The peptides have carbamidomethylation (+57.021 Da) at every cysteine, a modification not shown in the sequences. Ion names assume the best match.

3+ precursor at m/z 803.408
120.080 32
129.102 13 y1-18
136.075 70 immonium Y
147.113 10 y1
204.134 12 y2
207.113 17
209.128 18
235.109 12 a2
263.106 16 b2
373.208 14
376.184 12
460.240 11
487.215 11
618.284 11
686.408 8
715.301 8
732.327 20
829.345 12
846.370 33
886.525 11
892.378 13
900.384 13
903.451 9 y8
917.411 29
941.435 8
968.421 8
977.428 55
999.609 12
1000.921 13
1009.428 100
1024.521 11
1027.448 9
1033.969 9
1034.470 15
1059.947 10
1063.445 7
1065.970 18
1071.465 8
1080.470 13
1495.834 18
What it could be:
#1 VM[Dioxidation]LGIQGGDVLNYINAQKEEGK (0.40)
Observed mass: 2407.202 Da

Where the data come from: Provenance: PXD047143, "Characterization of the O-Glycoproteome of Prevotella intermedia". Organism: Prevotella intermedia ATCC 25611 = DSM 20706. Digestion: trypsin. Tandem mass spectra were obtained on Orbitrap Fusion Lumos.